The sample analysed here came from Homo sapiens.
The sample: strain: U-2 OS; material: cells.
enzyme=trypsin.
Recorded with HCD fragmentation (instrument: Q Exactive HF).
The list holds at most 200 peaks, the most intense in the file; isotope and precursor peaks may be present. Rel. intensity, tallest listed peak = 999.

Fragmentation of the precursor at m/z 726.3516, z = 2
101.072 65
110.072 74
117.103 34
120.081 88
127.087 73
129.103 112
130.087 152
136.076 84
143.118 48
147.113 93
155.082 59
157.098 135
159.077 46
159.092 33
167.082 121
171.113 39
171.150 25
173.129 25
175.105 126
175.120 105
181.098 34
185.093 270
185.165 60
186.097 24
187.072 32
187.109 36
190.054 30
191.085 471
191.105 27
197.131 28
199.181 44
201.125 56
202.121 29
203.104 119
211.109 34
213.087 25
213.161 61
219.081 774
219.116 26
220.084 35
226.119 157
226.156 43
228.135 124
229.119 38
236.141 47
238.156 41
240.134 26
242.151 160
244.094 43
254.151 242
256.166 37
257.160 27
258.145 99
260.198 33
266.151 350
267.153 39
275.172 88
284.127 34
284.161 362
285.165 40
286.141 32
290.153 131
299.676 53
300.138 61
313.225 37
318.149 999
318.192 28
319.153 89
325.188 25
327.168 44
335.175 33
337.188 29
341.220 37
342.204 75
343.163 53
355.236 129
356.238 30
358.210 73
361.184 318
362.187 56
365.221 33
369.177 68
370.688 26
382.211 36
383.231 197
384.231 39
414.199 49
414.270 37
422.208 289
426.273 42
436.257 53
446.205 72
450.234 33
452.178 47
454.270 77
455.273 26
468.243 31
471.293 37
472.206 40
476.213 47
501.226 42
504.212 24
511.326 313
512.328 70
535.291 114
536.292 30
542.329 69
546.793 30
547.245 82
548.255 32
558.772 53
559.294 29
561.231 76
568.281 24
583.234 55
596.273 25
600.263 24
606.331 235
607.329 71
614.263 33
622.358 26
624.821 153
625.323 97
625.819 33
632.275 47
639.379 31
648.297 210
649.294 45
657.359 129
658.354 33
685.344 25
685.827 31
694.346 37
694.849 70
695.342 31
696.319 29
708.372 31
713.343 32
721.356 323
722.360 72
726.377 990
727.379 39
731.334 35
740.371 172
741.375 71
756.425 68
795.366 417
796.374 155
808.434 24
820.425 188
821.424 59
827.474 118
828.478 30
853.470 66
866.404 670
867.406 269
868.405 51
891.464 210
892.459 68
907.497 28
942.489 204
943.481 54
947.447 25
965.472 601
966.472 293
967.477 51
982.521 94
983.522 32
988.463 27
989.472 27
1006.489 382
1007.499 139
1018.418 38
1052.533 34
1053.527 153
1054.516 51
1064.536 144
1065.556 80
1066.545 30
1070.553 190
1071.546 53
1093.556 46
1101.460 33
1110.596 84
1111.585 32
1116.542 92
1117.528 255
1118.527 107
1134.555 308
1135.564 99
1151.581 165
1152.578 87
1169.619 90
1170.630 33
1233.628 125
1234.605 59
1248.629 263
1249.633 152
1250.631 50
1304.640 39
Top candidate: M[Oxidation]AVQDAVDALM[Oxidation]QK
Match confidence: almost certain
PTMs: oxidation on M1 and oxidation on M11; Intensity explained: 40%; Bond coverage: 11 of 12; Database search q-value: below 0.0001; Taxon: Homo sapiens; Stretches of unproven order: M1-A2
Identified fragments: [(318.15, "b3"), (219.08, "b2"), (191.09, "a2"), (1006.49, "y9"), (721.36, "y6"), (361.18, "y6^2+"), (1134.56, "y10"), (422.21, "y3"), (1117.53, "y10-NH3"), (254.15, "b3-CH4SO"), (606.33, "y5"), (891.46, "y8"), (942.49, "y9-CH4SO"), (1070.55, "y10-CH4SO"), (820.43, "y7"), (130.09, "y1-NH3"), (1007.50, "y9 isotope"), (290.15, "a3"), (657.36, "y6-CH4SO"), (1233.63, "y11"), (535.29, "y4"), (129.10, "y1-H2O"), (1118.53, "y10-NH3 isotope"), (1135.56, "y10 isotope"), (258.15, "y2-NH3"), (147.11, "y1"), (1116.54, "y10-H2O"), (1169.62, "y11-CH4SO"), (319.15, "b3 isotope"), (275.17, "y2"), (561.23, "b5"), (358.21, "y3-CH4SO"), (446.21, "b4"), (722.36, "y6 isotope"), (607.33, "y5 isotope"), (542.33, "y5-CH4SO"), (756.43, "y7-CH4SO"), (101.07, "immonium Q"), (300.14, "b3-H2O"), (821.42, "y7 isotope"), (155.08, "b2-CH4SO"), (558.77, "y10-H2O^2+"), (343.16, "VQD internal"), (414.20, "AVQD internal"), (632.28, "b6"), (694.35, "p-CH4SO^2+"), (471.29, "y4-CH4SO"), (382.21, "b4-CH4SO"), (220.08, "b2 isotope"), (731.33, "b7"), (1170.63, "y11-CH4SO isotope"), (614.26, "b6-H2O"), (286.14, "DAV internal"), (536.29, "y4 isotope"), (257.16, "y2-H2O")]
Looks chimeric with: TTPSVVAFTADGER [z=2] - y1 175.12, b2 203.10, y4 476.21, y5 547.25, y6 648.30, y7 795.37, y8 866.40, y9 965.47, y10 1064.54, y12 1248.63